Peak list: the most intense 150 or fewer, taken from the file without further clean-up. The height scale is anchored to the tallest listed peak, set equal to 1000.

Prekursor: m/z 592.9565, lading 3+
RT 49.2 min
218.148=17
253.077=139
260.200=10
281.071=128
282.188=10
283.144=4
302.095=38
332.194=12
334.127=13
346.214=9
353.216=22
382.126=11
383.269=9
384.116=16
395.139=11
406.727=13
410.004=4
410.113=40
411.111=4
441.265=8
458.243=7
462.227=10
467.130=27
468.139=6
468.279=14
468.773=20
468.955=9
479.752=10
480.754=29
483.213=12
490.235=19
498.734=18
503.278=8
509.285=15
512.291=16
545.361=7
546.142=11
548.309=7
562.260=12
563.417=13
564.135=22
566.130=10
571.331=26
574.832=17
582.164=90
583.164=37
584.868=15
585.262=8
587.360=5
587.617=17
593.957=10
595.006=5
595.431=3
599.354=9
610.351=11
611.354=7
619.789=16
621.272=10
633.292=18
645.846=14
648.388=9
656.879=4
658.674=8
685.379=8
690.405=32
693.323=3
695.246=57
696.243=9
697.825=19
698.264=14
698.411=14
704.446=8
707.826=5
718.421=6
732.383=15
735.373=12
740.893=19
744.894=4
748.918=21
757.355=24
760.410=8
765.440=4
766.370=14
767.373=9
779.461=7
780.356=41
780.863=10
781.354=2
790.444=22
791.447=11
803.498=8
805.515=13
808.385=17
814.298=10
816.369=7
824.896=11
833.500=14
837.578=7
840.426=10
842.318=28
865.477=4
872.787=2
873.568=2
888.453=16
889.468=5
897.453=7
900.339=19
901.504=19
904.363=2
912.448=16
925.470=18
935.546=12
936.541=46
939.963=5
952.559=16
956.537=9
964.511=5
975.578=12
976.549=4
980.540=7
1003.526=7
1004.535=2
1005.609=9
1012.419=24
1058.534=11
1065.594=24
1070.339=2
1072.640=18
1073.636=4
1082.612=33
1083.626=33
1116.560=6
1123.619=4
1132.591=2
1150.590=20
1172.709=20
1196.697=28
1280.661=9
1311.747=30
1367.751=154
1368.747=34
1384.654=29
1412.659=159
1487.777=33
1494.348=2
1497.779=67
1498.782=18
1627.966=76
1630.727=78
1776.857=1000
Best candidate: C[Pyro-carbamidomethyl]HEGDIFGLRPFFAK, favoured
Neutral mass: 1775.848 Da
Marked peaks:
218.148 → y2
253.077 → a2
281.071 → b2
410.113 → b3
467.130 → b4
468.279 → y8++
512.291 → y4
582.164 → b5
583.164 → b5 iso1
633.292 → b11++
695.246 → b6
696.243 → b6 iso1
697.825 → b12-H2O++
765.440 → y6
780.356 → b13++
780.863 → b13++ iso1
842.318 → b7
935.546 → y8
1012.419 → b9
1065.594 → y9-NH3
1082.612 → y9
1367.751 → y12
1368.747 → y12 iso1
1384.654 → a12
1412.659 → b12
1630.727 → b14
1776.857 → parent

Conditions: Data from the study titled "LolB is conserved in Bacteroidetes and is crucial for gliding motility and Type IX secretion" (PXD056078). The biological source of the sample is Flavobacterium johnsoniae. The protein sample was treated with trypsin for digestion. Tandem mass spectra were obtained on timsTOF Pro.